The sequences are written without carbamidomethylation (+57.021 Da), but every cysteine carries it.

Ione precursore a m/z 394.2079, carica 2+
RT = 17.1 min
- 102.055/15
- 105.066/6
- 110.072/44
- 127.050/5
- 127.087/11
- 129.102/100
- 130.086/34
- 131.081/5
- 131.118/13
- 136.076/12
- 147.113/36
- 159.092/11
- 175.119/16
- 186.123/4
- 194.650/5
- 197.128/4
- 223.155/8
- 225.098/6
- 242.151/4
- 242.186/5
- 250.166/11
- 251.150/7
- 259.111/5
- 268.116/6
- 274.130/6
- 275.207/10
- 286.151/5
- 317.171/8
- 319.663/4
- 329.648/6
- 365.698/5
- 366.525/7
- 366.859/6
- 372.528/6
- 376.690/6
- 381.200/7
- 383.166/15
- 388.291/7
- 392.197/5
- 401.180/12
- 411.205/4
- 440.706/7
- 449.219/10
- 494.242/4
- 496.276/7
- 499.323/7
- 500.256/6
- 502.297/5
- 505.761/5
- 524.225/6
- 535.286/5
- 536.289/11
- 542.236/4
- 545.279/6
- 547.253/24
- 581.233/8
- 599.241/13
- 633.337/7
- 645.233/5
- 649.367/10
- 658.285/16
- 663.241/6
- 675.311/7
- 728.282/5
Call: GPHSYVK (confidence 0.99)
PTMs: none | Bonds covered: 5 of 6 | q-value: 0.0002 | Protein: Lathosterol oxidase (Sc5d, O88822) | Position in protein: 264-270 | Taxon: Mus musculus
What each peak is:
110.07: imm. H
127.09: a2+
129.10: y1-H2O+
130.09: y1-NH3+
136.08: imm. Y
147.11: y1+
274.13: b3-H2O+
317.17: y5++
365.70: y6++
496.28: y4+
524.23: b5-H2O+
542.24: b5+
633.34: y5+

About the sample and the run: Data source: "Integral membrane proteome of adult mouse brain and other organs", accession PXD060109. The biological source of the sample is Mus musculus. Proteins were cut into peptides with trypsin.